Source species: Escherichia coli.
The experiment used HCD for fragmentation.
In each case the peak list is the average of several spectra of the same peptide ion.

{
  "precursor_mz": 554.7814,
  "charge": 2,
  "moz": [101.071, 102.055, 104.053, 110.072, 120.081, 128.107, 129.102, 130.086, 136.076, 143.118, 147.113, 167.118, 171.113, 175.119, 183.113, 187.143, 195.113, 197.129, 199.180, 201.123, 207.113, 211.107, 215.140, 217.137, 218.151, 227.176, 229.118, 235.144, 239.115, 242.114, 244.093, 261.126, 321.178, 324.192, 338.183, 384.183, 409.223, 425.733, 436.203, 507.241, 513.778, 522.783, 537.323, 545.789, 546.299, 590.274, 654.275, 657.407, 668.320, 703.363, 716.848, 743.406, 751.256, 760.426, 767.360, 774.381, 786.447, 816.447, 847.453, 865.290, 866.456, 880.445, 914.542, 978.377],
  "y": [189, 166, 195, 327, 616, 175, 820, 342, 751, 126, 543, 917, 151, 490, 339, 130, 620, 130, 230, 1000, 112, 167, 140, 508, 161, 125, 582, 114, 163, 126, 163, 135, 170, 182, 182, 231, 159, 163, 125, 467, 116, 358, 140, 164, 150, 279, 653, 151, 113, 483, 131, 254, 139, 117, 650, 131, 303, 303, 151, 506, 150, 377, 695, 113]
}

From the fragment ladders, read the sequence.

The neutral mass is 1107.548 Da for the 2+ precursor at m/z 554.7814.

y ions read from the C-terminal end; the starting point is water plus a proton (19.018):
y1 147.113: +128.095 = K
y3 321.178: +174.065 = a gap, perhaps A + C, or S + S
y4 436.203: +115.025 = D
y5 507.241: +71.038 = A
y6 654.275: +147.034 = M(+15.99)
y7 767.360: +113.085 = L/I
y8 880.445: +113.085 = L/I
MH+ minus the last y ion: 228.11 = a gap, perhaps D + L/I, or E + V, or M + P

From these steps alone: <gap 228.11>LLM(ox)AD<gap 174.065>K. Read L as L or I.

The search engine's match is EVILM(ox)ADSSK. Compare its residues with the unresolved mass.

Gap 228.11 -> EV (228.111)
Gap 174.065 -> SS (174.064)
The peptide's calculated mass is 1107.548 Da.

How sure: 99%
Ion assignments: a1 102.06 | imm. M 104.05 | y1-H2O 129.10 | y1-NH3 130.09 | y1 147.11 | a2 201.12 | b2-H2O 211.11 | b2 229.12 | y3 321.18 | b3-H2O 324.19 | y7(2+) 384.18 | y4 436.20 | y5 507.24 | precursor-CH4SO(2+) 522.78 | y6-CH4SO 590.27 | y6 654.28 | y7-CH4SO 703.36 | y7 767.36 | y8-CH4SO 816.45 | y8 880.45